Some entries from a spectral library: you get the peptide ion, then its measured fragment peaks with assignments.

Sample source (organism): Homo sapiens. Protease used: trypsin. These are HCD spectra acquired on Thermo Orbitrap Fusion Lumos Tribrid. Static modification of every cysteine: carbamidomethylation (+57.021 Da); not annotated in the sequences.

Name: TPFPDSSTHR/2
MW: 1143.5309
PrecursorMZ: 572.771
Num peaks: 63
84.044 14
88.816 37
88.928 11
110.071 37 imm(H)
116.070 10
120.081 869 imm(F)
127.086 29
136.076 11
153.102 42
155.081 44
158.092 21 y1-NH3
171.112 491 a2
175.119 234 y1
178.276 18
181.097 27 b2-H2O
185.092 39 int. PD-CO
199.107 394 b2
213.086 77 int. PD
217.133 382 int. PF-CO
239.113 14 int. TH
245.128 112 int. PF
252.145 32
282.160 19
284.139 51
295.151 36 y2-NH3
300.118 24 int. PDS
302.149 12
312.177 50 y2
328.165 83 b3-H2O
346.176 133 b3
351.661 11 y6 2+
360.156 17 int. FPD
391.182 61 y7-H2O 2+
396.199 15 y3-NH3
400.188 435 y7 2+
413.226 39 y3
470.189 13
473.722 92 y8 2+
500.257 64 y4
522.249 16 y9 2+
527.256 16
543.261 12
563.765 13 precursor-H2O 2+
569.280 30 y5-H2O
570.264 38 y5-NH3
587.289 549 y5
597.263 25
607.246 16
625.256 32 int. PDSSTH
642.282 19
643.275 22
684.305 16 y6-H2O
685.289 32 y6-NH3
702.315 273 y6
739.334 31
755.341 19
781.357 56 y7-H2O
782.344 76 y7-NH3
799.367 999 y7
928.424 13 y8-H2O
929.417 17 y8-NH3
946.435 184 y8
1043.486 14 y9
Match confidence: very strong, 99%

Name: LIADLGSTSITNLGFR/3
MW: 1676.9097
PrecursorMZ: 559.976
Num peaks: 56
99.018 25
102.055 27
104.056 25
120.080 158 imm(F)
129.101 48
133.042 142
136.076 127
143.118 125
149.604 42
153.066 46
155.302 40
158.092 64 y1-NH3
166.947 41
173.129 125 int. SI-CO
175.119 181 y1
178.064 60
178.279 239
199.108 89
199.180 613 a2
200.139 83
201.123 122 int. SI
216.097 163 int. TN
219.148 58
227.174 164 b2
229.117 52 int. DL
231.012 47
232.267 61
240.098 122
241.191 65
246.650 47 y4 2+
247.143 61
262.140 60
300.153 93 int. IAD
309.121 64
322.189 65 y2
341.144 89
362.181 98 y3-NH3
379.209 298 y3
413.240 136 b4
454.231 97
492.293 211 y4
589.312 78 y5-NH3
606.337 398 y5
613.285 63
652.376 59
686.243 100
690.363 88 y6-NH3
707.384 999 y6
715.446 107
725.821 86
820.469 147 y7
907.495 206 y8
918.369 82
1128.528 84
1285.323 66
1665.299 61
Match confidence: very strong, 99%

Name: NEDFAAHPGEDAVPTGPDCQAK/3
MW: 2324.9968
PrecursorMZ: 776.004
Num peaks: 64
110.071 189 imm(H)
120.080 91 imm(F)
147.113 50 y1
171.113 143 int. AV
178.286 91
181.060 47
199.071 54
199.107 77 int. PT
216.098 203 a2
226.082 97 b2-H2O
227.066 59 b2-NH3
238.118 62
244.093 190 b2
270.109 60 int. GPD
284.125 65 int. PGE
289.097 46 int. CQ
359.121 120 b3
359.663 83 y6 2+
399.151 118 int. PGED
399.211 42
427.211 43 int. FAAH
430.138 51 int. GPDC
468.211 100 int. PTGPD
470.190 124 int. PGEDA
487.223 212 y9 2+
501.180 76 int. PDCQ
506.239 305 y4
514.242 80
536.210 45
541.263 49
542.238 99
569.254 61 int. PGEDAV
577.224 46 b5
607.248 119
621.267 75 y5
631.248 61
648.262 91 b6
678.294 140
706.315 43
718.320 284 y6
719.312 58
740.299 71
749.324 89
756.297 56
757.325 177 y7-H2O
768.295 67 b7-NH3
785.321 292 b7
825.356 76
827.336 61
876.388 494 y8
886.369 151
896.387 86
940.379 137
955.429 120 y9-H2O
973.439 999 y9
1011.414 144
1110.484 51
1150.432 51
1183.464 193 b11
1226.495 77
1237.477 62 b12-NH3
1254.503 246 b12
1325.580 49 a13
1353.572 90 b13
Match confidence: very strong, 99%

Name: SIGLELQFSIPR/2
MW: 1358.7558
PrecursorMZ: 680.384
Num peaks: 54
98.601 17
105.738 21
110.071 55
120.081 81 imm(F)
124.772 22
128.106 40
128.926 21
129.102 34
136.075 77
141.101 36
143.117 269 int. IG-CO
158.092 34 y1-NH3
169.096 57
171.113 138 int. IG
173.128 999 a2
175.119 109 y1
175.574 30
178.266 69
178.284 244
183.148 38
196.963 30
197.128 33
200.419 31
201.123 274 b2
215.139 48 int. LE-CO
216.846 27
221.305 27
242.149 49 int. LQ
243.133 39 int. LE
255.145 167 y2-NH3
258.144 387 b3
272.171 466 y2
300.154 97 int. GLE
326.206 37
343.234 36
345.157 69
365.209 41 y6-H2O 2+
369.177 53
371.189 48
385.256 97 y3
387.190 45
465.234 40
472.286 238 y4
482.262 98 b5-H2O
619.358 374 y5
689.789 40
704.407 60
747.416 396 y6
860.501 472 y7
972.517 40 y8-NH3
978.529 48
989.541 383 y8
1102.618 40 y9
1159.647 288 y10
Match confidence: very strong, 99%

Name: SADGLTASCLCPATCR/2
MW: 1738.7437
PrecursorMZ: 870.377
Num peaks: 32
101.836 70
105.827 64
112.877 68
121.828 71
125.160 89
131.081 222 a2
159.075 153 b2
166.605 101
175.119 146 y1
178.273 482
178.292 151
199.144 212
227.140 145
272.171 164
310.681 153
331.124 145 b4
416.215 173
587.265 314 y5-NH3
588.586 126
604.288 999 y5
605.283 145
612.354 500
727.634 128
764.319 594 y6
765.312 145
877.402 381 y7
1037.433 336 y8
1124.463 797 y9
1195.497 627 y10
1244.187 132
1296.548 670 y11
1641.776 138
Match confidence: very strong, 99%